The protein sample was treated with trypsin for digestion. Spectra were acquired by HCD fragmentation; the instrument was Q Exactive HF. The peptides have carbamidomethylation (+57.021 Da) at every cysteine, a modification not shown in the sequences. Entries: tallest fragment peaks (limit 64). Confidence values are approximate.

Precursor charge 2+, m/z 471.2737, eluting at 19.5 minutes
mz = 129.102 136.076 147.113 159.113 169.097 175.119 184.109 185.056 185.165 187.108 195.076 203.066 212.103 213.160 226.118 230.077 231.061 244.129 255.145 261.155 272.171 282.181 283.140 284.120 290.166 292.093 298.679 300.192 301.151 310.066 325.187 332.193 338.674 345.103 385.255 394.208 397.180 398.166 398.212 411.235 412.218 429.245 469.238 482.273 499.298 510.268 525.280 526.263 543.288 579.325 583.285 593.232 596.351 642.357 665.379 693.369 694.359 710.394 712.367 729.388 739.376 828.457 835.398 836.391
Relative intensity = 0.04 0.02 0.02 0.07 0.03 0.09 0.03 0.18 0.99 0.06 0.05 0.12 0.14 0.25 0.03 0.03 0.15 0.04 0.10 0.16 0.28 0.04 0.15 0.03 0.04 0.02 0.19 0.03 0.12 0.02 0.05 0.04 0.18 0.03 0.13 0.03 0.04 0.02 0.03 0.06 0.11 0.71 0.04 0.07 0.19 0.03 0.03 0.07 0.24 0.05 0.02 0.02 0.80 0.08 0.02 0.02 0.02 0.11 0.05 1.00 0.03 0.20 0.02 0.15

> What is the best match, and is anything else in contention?
IVSVNPANK (confidence 0.99)

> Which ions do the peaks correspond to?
{"y1-18": 129.10, "y1": 147.11, "internal VS-28": 159.11, "internal PA": 169.10, "internal NP-28": 184.11, "a2": 185.17, "internal VS": 187.11, "internal NP": 212.10, "b2": 213.16, "y2-17": 244.13, "y2": 261.16, "b3-18": 282.18, "internal NPA": 283.14, "b3": 300.19, "internal SVN": 301.15, "y3": 332.19, "internal NPAN": 397.18, "y4-18": 411.24, "y4-17": 412.22, "y4": 429.25, "y5-17": 526.26, "y5": 543.29, "y6": 642.36, "y7-17": 712.37, "y7": 729.39, "y8": 828.46}

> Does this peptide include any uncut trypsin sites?
Missed cleavages: none.

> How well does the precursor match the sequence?
Theoretical m/z 471.2744; mass error -1.4 ppm.

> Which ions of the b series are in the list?
b2 and b3.

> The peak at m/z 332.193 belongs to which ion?
The peak at m/z 332.193 is y3: the last 3 residues (ANK), charge 1+.